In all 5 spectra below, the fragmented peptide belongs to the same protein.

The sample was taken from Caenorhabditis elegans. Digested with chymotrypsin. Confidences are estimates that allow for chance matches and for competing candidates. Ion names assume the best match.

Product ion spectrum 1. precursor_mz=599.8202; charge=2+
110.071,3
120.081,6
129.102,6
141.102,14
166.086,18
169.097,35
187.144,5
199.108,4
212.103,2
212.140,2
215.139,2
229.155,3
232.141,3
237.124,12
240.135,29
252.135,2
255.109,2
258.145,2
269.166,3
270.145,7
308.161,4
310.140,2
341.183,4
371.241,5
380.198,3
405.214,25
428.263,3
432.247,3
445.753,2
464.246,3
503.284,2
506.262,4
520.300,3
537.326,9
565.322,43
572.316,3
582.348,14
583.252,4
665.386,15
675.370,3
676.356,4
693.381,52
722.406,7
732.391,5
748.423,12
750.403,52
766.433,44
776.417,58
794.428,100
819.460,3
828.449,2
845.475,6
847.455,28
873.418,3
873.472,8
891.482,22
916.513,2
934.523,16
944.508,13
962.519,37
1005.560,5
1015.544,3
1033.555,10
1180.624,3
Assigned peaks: b7 (794.428) | b7-H2O (776.417) | b6 (693.381) | a7 (766.433) | b5 (565.322) | b9 (962.519) | internal-PA (169.097) | internal-PAA (240.135) | y4 (405.214) | b8 (891.482) | y1 (166.086) | a9 (934.523) | a6 (665.386) | internal-PA-CO (141.102) | b9-H2O (944.508) | y2 (237.124) | b10 (1033.555) | a5 (537.326) | b8-H2O (873.472) | internal-TPA (270.145) | immonium F (120.081) | a2 (187.144) | b3 (371.241) | a10 (1005.560) | internal-TP (199.108) | y5 (506.262) | internal-TPAA (341.183) | b6-NH3 (676.356) | y3 (308.161) | b6-H2O (675.370) | immonium H (110.071) | b4 (428.263) | b10-H2O (1015.544) | internal-TPA-H2O (252.135) | b2 (215.139)
Match: TLRGHQTPAAF
Assignment confidence: 0.99

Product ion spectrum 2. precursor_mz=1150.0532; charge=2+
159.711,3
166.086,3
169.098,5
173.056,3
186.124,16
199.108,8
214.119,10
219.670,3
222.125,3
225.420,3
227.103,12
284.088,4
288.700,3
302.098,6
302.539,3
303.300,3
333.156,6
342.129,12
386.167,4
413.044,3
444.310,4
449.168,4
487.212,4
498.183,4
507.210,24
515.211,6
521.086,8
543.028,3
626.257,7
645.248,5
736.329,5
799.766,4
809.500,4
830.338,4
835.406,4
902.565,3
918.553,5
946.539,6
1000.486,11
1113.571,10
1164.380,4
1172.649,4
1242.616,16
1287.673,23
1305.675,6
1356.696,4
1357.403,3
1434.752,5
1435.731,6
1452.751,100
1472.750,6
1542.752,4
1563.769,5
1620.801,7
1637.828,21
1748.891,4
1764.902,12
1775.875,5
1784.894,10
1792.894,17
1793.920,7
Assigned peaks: y12 (1452.751) | y4 (507.210) | y14 (1637.828) | b16 (1792.894) | a2 (186.124) | y10 (1242.616) | internal-PED (342.129) | internal-PE (227.103) | a16 (1764.902) | y8 (1000.486) | y15 (1784.894) | y9 (1113.571) | b2 (214.119) | internal-PE-CO (199.108) | y5-H2O (626.257) | y14-NH3 (1620.801) | internal-FGQ (333.156) | internal-GDE (302.098) | y12-NH3 (1435.731) | b5 (515.211) | b16-NH3 (1775.875) | y13-NH3 (1563.769) | b6-NH3 (645.248) | y12-H2O (1434.752) | b5-NH3 (498.183) | b14 (1542.752) | b8-NH3 (830.338) | internal-GDE-H2O (284.088) | a5 (487.212) | b4 (386.167) | internal-GDEF (449.168) | y1 (166.086) | internal-GD (173.056)
Match: NVGDEFGQPIEISRLHPEDF
Assignment confidence: 0.99

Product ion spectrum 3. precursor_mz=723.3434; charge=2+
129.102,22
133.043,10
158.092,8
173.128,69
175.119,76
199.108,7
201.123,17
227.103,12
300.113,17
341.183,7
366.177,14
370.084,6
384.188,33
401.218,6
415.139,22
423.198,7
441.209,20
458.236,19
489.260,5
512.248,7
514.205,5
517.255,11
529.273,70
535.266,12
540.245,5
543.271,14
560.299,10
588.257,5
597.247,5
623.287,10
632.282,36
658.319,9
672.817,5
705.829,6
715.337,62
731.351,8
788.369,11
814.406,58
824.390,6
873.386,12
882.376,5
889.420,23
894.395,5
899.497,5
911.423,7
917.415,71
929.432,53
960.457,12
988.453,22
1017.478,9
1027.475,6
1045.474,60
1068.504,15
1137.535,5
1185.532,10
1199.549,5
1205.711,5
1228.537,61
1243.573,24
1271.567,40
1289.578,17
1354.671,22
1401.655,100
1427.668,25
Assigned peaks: y1 (175.119) | b8 (917.415) | y5 (529.273) | a2 (173.128) | y7 (715.337) | y11-NH3 (1228.537) | b10 (1045.474) | y8 (814.406) | y9 (929.432) | b12 (1271.567) | b5 (632.282) | y3-NH3 (384.188) | a12 (1243.573) | a8 (889.420) | b9 (988.453) | y4-NH3 (441.209) | y4 (458.236) | b2 (201.123) | y10-NH3 (1068.504) | b6++ (366.177) | y10++ (543.271) | internal-PE (227.103) | a9 (960.457) | b7 (788.369) | b4 (517.255) | y11++ (623.287) | immonium C(cam) (133.043) | y6 (658.319) | a10 (1017.478) | y1-NH3 (158.092) | b6 (731.351) | internal-PE-CO (199.108) | y5-NH3 (512.248) | y9-H2O (911.423) | y3 (401.218) | a4 (489.260) | y12++ (672.817)
Match: TVC[+57.0215]RDVGEAGPER
Assignment confidence: 0.99

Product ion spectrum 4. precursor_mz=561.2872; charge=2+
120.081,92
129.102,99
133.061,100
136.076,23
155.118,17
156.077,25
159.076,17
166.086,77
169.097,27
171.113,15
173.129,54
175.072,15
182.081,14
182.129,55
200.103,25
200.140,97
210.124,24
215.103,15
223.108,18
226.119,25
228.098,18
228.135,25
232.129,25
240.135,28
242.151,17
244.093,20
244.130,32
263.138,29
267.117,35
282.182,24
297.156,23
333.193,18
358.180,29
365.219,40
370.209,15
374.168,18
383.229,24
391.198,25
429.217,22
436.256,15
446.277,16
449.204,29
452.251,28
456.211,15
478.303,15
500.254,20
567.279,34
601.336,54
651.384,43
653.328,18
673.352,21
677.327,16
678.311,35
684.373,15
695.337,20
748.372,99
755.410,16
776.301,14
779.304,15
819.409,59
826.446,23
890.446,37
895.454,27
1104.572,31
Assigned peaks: y1 (133.061) | b6 (748.372) | immonium F (120.081) | b7 (819.409) | b5 (601.336) | b8 (890.446) | b2 (244.130) | internal-PLM[+15.9949] (358.180) | b2-H2O (226.119) | y2 (232.129) | b3 (391.198) | b8-CH4SO (826.446) | internal-PLM[+15.9949]A (429.217) | internal-PLM[+15.9949]AA (500.254) | b3-NH3 (374.168) | internal-AAV (242.151) | b7-CH4SO (755.410) | y2-NH3 (215.103) | b6-CH4SO (684.373)
Match: KDFPLM[+15.9949]AAVN
Assignment confidence: 0.99

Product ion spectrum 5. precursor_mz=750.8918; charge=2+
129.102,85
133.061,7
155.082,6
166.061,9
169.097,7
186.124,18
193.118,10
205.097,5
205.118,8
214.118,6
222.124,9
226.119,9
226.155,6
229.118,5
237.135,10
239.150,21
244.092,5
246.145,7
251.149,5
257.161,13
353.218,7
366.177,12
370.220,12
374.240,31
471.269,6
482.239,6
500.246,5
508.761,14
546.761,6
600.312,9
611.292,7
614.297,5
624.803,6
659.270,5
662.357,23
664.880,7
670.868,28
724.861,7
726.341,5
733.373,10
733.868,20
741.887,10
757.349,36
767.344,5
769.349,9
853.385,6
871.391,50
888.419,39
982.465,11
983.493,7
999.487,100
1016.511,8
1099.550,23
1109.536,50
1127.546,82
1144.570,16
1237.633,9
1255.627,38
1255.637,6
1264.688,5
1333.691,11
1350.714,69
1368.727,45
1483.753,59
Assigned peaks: b8 (999.487) | b9 (1127.546) | b11-H2O (1350.714) | b7 (871.391) | b9-H2O (1109.536) | b11 (1368.727) | b6 (757.349) | y3 (374.240) | a9 (1099.550) | a2 (186.124) | internal-KQ (257.161) | b3 (370.220) | b8-NH3 (982.465) | precursor-H2O++ (741.887) | b10-H2O (1237.633) | y1 (133.061) | y2 (246.145) | b10 (1255.637) | b2 (214.118) | b4-NH3 (482.239) | b7-H2O (853.385) | b8++ (500.246) | internal-EN (244.092) | y2-NH3 (229.118)
Match: NVREEENKQKLN
Assignment confidence: 0.99

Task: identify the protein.
Putative aminopeptidase W07G4.4 (lap-2, Q27245).

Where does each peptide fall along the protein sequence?
NVREEENKQKLN (146-157), TVCRDVGEAGPER (185-197), KDFPLMAAVN (229-238), NVGDEFGQPIEISRLHPEDF (417-436), TLRGHQTPAAF (459-469).

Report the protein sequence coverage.
Together they cover 66 out of 522 residues (13%).